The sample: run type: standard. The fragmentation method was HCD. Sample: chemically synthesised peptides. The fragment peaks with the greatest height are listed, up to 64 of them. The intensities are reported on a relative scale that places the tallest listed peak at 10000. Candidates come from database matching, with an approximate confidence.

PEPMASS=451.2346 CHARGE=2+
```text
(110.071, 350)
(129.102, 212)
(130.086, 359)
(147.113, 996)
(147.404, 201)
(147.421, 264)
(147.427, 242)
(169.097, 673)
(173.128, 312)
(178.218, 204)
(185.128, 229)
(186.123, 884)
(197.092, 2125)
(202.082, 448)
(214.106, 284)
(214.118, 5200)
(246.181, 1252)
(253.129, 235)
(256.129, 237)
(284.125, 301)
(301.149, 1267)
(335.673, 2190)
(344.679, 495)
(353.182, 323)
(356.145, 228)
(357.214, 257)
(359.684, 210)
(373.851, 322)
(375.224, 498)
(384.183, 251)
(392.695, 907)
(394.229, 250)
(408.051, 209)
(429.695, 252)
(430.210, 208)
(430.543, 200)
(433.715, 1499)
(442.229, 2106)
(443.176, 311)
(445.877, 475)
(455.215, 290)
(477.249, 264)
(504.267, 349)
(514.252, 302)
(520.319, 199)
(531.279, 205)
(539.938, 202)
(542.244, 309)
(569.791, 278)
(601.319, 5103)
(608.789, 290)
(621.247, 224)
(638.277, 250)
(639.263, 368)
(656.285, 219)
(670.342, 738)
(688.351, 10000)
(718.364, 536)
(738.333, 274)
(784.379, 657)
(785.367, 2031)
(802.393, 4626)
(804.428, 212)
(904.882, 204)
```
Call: VNSPEEVK
Reliability: 99%
Mods: none | Chemical formula: C38H64N10O15 | Monoisotopic mass: 900.4553 Da | Intensity explained: 81% | Bonds covered: 7 of 7 | Observed mass: 900.455 Da | Stretches of unproven order: none
Ion assignments:
129.10 y1-H2O
130.09 y1-NH3
147.11 y1
186.12 a2
197.09 b2-NH3
202.08 internal-NS
214.12 b2
246.18 y2
284.13 b3-NH3
301.15 b3
335.67 y6-H2O++
344.68 y6++
356.15 internal-PEE
357.21 y3-H2O
375.22 y3
392.70 y7-H2O++
442.23 parent-H2O++
443.18 internal-SPEE
455.22 internal-PEEV
504.27 y4
601.32 y5
638.28 b6-H2O
639.26 b6-NH3
656.29 b6
670.34 y6-H2O
688.35 y6
738.33 b7-NH3
784.38 y7-H2O
785.37 y7-NH3
802.39 y7